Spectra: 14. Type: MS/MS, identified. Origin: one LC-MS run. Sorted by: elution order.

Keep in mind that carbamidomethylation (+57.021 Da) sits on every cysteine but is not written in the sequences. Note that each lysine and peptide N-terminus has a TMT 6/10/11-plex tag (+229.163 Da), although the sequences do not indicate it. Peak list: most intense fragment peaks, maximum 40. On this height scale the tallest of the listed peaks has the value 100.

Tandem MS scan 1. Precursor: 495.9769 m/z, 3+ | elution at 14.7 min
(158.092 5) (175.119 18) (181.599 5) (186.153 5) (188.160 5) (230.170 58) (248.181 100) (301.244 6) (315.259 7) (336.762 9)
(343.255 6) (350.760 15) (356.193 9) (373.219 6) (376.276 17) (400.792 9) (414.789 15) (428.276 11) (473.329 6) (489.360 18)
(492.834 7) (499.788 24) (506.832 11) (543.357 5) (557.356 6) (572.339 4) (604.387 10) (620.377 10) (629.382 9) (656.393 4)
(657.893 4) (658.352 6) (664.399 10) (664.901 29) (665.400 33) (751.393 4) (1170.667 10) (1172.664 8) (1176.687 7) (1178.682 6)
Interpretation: LKQPSTPTR (prob. 99%)
Error: +0.5 ppm
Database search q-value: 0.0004
Precursor neutral mass: 1484.909 Da
What each peak is:
175.12  y1 +R
373.22  y3 +PT
658.35  y6 +PST
572.34  y8^2+ +KQ
343.26  b1 +L
350.76  b2^2+ +K
414.79  b3^2+ +Q
506.83  b5^2+ +PS
557.36  b6^2+ +T
158.09  y1-NH3
356.19  y3-NH3
315.26  a1
230.17  tag ion

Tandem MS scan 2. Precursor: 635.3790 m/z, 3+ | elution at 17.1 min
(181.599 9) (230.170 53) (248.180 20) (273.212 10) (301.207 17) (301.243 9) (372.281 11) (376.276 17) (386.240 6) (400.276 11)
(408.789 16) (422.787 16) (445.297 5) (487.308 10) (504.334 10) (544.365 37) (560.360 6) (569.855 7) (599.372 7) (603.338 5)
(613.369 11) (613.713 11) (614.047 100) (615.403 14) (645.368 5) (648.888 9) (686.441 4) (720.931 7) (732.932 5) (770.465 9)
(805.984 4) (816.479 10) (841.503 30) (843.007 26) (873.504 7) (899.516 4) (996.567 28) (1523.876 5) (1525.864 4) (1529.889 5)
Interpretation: AVSKPM[Oxidation]GGSAPAK (prob. 99%)
Error: -0.9 ppm
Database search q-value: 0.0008
Precursor neutral mass: 1903.115 Da
What each peak is:
376.28  y1 +K
544.37  y3 +PA
615.40  y4 +A
816.48  y7 +GGS
301.21  b1 +A
400.28  b2 +V
487.31  b3 +S
422.79  b4^2+ +K
645.37  b9^2+
899.52  y8-CH4SO
996.57  y9-CH4SO
273.21  a1
372.28  a2
614.05  precursor-CH4SO^3+
230.17  tag ion

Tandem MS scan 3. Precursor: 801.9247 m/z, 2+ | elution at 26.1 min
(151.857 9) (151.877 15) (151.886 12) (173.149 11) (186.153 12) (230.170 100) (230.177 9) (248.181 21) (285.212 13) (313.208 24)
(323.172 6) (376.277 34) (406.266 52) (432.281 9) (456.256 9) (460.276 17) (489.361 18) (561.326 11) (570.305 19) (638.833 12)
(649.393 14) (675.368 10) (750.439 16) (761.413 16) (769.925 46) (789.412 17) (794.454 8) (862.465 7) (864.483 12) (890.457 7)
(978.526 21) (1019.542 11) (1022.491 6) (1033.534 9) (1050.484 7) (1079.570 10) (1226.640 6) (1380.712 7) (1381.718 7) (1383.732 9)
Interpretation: M[Oxidation]FTNNTCLK (prob. 99%)
Error: +2.3 ppm
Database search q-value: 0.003
Precursor neutral mass: 1601.835 Da
What each peak is:
376.28  y1 +K
489.36  y2 +L
649.39  y3 +C
750.44  y4 +T
864.48  y5 +N
978.53  y6 +N
1079.57  y7 +T
1226.64  y8 +F
460.28  b2-CH4SO
561.33  b3-CH4SO
675.37  b4-CH4SO
789.41  b5-CH4SO
890.46  b6-CH4SO
1050.48  b7-CH4SO
769.93  precursor-CH4SO^2+
230.17  tag ion

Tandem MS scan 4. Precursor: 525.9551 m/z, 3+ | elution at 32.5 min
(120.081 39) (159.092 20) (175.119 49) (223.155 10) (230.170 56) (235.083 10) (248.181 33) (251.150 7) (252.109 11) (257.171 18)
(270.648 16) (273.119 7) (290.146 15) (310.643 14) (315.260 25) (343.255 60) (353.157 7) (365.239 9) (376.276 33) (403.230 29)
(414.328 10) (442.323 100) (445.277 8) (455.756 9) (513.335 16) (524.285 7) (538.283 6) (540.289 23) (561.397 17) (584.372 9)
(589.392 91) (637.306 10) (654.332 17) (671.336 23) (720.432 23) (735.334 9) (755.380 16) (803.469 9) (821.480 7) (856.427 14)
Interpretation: IVFMTTNHIDR (prob. 99%)
Error: -0.5 ppm
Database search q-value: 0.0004
Precursor neutral mass: 1574.843 Da
What each peak is:
175.12  y1 +R
290.15  y2 +D
403.23  y3 +I
540.29  y4 +H
270.65  y4^2+
654.33  y5 +N
755.38  y6 +T
856.43  y7 +T
343.26  b1 +I
442.32  b2 +V
589.39  b3 +F
720.43  b4 +M
821.48  b5 +T
273.12  y2-NH3
637.31  y5-NH3
803.47  b5-H2O
315.26  a1
414.33  a2
561.40  a3
223.16  HI-CO internal
251.15  HI internal
252.11  NH internal
353.16  TNH internal
120.08  immonium F
230.17  tag ion

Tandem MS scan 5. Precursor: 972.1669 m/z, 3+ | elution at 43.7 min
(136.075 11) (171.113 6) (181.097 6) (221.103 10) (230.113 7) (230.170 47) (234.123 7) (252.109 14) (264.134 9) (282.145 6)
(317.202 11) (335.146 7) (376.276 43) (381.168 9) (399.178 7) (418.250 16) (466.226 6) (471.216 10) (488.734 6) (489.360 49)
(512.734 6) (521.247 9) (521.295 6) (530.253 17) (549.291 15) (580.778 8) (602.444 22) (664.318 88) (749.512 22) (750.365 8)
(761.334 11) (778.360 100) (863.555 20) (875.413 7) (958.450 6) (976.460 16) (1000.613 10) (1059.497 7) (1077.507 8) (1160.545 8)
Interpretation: STMDNPTTTQYANLM[Oxidation]HNFILK (prob. 99%)
Error: +0.6 ppm
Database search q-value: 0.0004
Precursor neutral mass: 2913.479 Da
What each peak is:
376.28  y1 +K
489.36  y2 +L
602.44  y3 +I
749.51  y4 +F
863.56  y5 +N
1000.61  y6 +H
317.20  b1 +S
418.25  b2 +T
549.29  b3 +M
664.32  b4 +D
778.36  b5 +N
875.41  b6 +P
976.46  b7 +T
1077.51  b8 +T
761.33  b5-NH3
958.45  b7-H2O
1059.50  b8-H2O
1160.55  b9-H2O
521.30  a3
750.37  a5
230.11  TQ internal
252.11  HN internal
399.18  HNF internal
136.08  immonium Y
230.17  tag ion

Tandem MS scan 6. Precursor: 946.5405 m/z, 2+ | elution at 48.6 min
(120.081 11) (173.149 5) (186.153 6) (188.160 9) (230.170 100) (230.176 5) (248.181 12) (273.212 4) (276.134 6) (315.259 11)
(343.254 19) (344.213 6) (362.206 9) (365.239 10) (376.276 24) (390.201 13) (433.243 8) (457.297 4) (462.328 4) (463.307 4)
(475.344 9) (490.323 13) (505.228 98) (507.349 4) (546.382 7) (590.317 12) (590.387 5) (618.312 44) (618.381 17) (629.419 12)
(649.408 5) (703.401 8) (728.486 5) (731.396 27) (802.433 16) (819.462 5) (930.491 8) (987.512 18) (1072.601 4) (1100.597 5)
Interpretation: CDIIAQGIVM[Oxidation]AVK (prob. 99%)
Error: -0.6 ppm
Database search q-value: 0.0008
Precursor neutral mass: 1891.066 Da
What each peak is:
376.28  y1 +K
475.34  y2 +V
546.38  y3 +A
390.20  b1 +C
505.23  b2 +D
618.31  b3 +I
731.40  b4 +I
802.43  b5 +A
930.49  b6 +Q
987.51  b7 +G
1100.60  b8 +I
629.42  y4-CH4SO
728.49  y5-CH4SO
362.21  a1
590.32  a3
703.40  a4
1072.60  a8
230.17  tag ion

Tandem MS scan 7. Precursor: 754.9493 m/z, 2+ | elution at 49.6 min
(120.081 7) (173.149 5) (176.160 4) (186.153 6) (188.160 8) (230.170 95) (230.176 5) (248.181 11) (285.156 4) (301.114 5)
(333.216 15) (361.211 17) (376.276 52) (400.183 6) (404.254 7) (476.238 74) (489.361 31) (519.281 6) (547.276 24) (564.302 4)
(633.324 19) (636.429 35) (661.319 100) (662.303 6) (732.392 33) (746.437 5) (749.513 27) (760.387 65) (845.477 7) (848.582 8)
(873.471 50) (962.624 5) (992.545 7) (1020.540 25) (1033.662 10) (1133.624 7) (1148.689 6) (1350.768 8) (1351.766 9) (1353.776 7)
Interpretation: MDANVLFLK (prob. 99%)
Error: +0.2 ppm
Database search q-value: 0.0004
Precursor neutral mass: 1507.884 Da
What each peak is:
376.28  y1 +K
489.36  y2 +L
636.43  y3 +F
749.51  y4 +L
848.58  y5 +V
962.62  y6 +N
1033.66  y7 +A
1148.69  y8 +D
361.21  b1 +M
476.24  b2 +D
547.28  b3 +A
661.32  b4 +N
760.39  b5 +V
873.47  b6 +L
1020.54  b7 +F
1133.62  b8 +L
333.22  a1
519.28  a3
633.32  a4
732.39  a5
845.48  a6
992.55  a7
746.44  precursor-NH3^2+
285.16  ANV internal
301.11  DAN internal
400.18  DANV internal
120.08  immonium F
230.17  tag ion

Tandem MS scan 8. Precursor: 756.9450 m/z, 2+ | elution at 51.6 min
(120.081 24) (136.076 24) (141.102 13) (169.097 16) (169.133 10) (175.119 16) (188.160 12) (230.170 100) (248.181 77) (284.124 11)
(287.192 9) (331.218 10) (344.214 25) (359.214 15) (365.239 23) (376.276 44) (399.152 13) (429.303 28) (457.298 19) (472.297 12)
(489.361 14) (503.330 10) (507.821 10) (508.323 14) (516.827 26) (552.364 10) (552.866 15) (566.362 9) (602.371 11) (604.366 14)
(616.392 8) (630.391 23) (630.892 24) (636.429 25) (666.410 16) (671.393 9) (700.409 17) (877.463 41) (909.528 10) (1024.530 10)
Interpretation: GGIFSADFLK (prob. 99%)
Error: +0.1 ppm
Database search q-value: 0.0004
Precursor neutral mass: 1511.875 Da
What each peak is:
376.28  y1 +K
489.36  y2 +L
636.43  y3 +F
909.53  y6 +SAD
287.19  b1 +G
344.21  b2 +G
457.30  b3 +I
604.37  b4 +F
877.46  b7 +SAD
1024.53  b8 +F
429.30  a3
120.08  immonium F
230.17  tag ion

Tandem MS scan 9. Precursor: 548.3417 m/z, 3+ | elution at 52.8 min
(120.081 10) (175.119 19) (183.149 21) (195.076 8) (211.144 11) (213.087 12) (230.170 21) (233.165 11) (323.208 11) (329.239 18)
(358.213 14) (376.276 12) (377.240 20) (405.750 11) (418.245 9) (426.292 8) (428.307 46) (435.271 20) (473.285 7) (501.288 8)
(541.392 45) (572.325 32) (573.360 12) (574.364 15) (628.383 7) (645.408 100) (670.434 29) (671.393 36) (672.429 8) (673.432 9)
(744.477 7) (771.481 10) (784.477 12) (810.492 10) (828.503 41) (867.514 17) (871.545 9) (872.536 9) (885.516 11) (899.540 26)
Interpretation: VVIETGAVPIFIR (prob. 99%)
Error: +0.7 ppm
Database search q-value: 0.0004
Precursor neutral mass: 1642.003 Da
What each peak is:
175.12  y1 +R
435.27  y3 +FI
645.41  y5 +PI
323.21  y5^2+
744.48  y6 +V
872.54  y8 +GA
329.24  b1 +V
428.31  b2 +V
541.39  b3 +I
670.43  b4 +E
771.48  b5 +T
828.50  b6 +G
899.54  b7 +A
418.25  y3-NH3
628.38  y5-NH3
810.49  b6-H2O
871.55  a7
183.15  PI-CO internal
211.14  PI internal
358.21  PIF internal
120.08  immonium F
230.17  tag ion

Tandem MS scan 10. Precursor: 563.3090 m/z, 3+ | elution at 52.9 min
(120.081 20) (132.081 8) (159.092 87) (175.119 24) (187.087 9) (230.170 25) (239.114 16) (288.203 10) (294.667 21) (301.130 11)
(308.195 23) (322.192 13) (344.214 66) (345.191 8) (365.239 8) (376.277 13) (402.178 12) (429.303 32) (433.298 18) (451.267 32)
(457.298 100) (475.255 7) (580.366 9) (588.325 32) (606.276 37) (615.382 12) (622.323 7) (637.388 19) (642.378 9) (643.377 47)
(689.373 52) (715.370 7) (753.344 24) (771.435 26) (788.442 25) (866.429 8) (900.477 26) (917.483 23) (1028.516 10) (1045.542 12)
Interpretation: NLWQEVTHYLR (prob. 99%)
Error: +0.4 ppm
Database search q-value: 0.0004
Precursor neutral mass: 1686.905 Da
What each peak is:
175.12  y1 +R
288.20  y2 +L
451.27  y3 +Y
588.33  y4 +H
294.67  y4^2+
689.37  y5 +T
345.19  y5^2+
788.44  y6 +V
917.48  y7 +E
1045.54  y8 +Q
344.21  b1 +N
457.30  b2 +L
643.38  b3 +W
771.44  b4 +Q
900.48  b5 +E
1028.52  y8-NH3
429.30  a2
615.38  a3
239.11  TH internal
301.13  HY internal
402.18  THY internal
159.09  immonium W
230.17  tag ion

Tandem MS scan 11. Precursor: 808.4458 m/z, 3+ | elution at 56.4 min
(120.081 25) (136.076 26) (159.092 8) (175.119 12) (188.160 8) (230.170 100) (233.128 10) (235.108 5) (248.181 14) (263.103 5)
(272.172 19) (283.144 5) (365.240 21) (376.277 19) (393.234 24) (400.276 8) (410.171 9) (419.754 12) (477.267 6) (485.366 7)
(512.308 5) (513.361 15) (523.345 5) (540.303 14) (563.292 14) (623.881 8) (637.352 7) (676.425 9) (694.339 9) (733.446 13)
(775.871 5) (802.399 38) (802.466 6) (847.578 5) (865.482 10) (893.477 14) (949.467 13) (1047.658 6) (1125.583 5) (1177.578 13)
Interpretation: YFFDFLDAQAENKK (prob. 99%)
Error: +0.6 ppm
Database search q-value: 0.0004
Precursor neutral mass: 2422.316 Da
What each peak is:
376.28  y1 +K
847.58  y3 +NK
1047.66  y5 +AE
623.88  y7^2+ +AQ
393.23  b1 +Y
540.30  b2 +F
802.40  b4 +FD
949.47  b5 +F
1177.58  b7 +LD
802.47  y10-H2O^2+
365.24  a1
512.31  a2
235.11  FD-CO internal
263.10  FD internal
410.17  FFD internal
120.08  immonium F
136.08  immonium Y
230.17  tag ion

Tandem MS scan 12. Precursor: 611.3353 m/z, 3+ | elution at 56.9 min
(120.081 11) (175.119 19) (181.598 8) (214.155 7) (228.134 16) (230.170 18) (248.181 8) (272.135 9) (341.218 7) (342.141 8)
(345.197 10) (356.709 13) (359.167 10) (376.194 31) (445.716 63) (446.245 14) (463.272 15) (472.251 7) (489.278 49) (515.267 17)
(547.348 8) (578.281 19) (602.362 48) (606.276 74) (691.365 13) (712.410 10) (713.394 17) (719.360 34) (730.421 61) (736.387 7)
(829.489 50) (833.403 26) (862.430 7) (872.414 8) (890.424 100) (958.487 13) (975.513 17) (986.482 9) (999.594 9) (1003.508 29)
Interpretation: DTCLNGLVQLLSNR (prob. 99%)
Error: +0.9 ppm
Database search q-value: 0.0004
Precursor neutral mass: 1830.984 Da
What each peak is:
175.12  y1 +R
376.19  y3 +SN
489.28  y4 +L
602.36  y5 +L
730.42  y6 +Q
829.49  y7 +V
999.59  y9 +GL
345.20  b1 +D
446.25  b2 +T
606.28  b3 +C
719.36  b4 +L
833.40  b5 +N
890.42  b6 +G
1003.51  b7 +L
272.14  y2-NH3
359.17  y3-NH3
472.25  y4-NH3
712.41  y6-H2O
713.39  y6-NH3
356.71  y6-H2O^2+
872.41  b6-H2O
986.48  b7-NH3
578.28  a3
691.37  a4
862.43  a6
975.51  a7
228.13  LN internal
341.22  LVQ internal
230.17  tag ion

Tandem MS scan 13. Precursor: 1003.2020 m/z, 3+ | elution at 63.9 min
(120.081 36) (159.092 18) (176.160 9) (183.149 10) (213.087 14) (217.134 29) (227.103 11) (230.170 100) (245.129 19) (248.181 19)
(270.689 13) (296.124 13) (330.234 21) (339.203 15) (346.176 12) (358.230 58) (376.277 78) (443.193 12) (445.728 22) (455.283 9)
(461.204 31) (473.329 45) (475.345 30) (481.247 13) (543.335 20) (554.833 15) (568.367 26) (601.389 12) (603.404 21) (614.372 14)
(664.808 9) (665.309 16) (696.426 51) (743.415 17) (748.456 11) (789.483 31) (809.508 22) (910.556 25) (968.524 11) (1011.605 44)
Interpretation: ELAAEM[Oxidation]AAAFLNENLPESIFGAPK (prob. 90%)
Error: +2.1 ppm
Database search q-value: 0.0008
Precursor neutral mass: 3006.584 Da
What each peak is:
376.28  y1 +K
473.33  y2 +P
601.39  y4 +GA
748.46  y5 +F
543.34  b3 +ELA
614.37  b4 +A
743.42  b5 +E
968.52  b8-CH4SO
120.08  immonium F
230.17  tag ion

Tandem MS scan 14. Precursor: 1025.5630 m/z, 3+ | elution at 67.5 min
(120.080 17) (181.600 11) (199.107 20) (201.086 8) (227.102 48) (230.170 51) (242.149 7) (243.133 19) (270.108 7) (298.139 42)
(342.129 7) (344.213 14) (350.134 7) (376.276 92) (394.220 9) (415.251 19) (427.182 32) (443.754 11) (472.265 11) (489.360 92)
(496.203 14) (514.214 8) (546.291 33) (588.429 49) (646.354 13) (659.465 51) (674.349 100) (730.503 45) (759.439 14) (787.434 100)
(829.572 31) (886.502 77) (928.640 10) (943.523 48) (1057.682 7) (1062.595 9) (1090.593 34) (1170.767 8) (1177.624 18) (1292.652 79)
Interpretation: NAMQIVGFSDPEAESVLEVVAAVLK (prob. 99%)
Error: -3.4 ppm
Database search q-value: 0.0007
Precursor neutral mass: 3073.667 Da
What each peak is:
376.28  y1 +K
489.36  y2 +L
588.43  y3 +V
659.47  y4 +A
730.50  y5 +A
829.57  y6 +V
928.64  y7 +V
1057.68  y8 +E
1170.77  y9 +L
344.21  b1 +N
415.25  b2 +A
546.29  b3 +M
674.35  b4 +Q
787.43  b5 +I
886.50  b6 +V
943.52  b7 +G
1090.59  b8 +F
1177.62  b9 +S
1292.65  b10 +D
646.35  a4
759.44  a5
1062.60  a8
199.11  PE-CO internal
201.09  EA internal
227.10  PE internal
242.15  QI internal
243.13  LE internal
298.14  PEA internal
342.13  DPE internal
350.13  FSD internal
427.18  PEAE internal
514.21  PEAES internal
120.08  immonium F
230.17  tag ion

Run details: The sample material stems from Rattus norvegicus. Sample details: material: whole brain. The peptides come from proteins digested with trypsin. MS2 spectra: HCD, acquired on Orbitrap Fusion.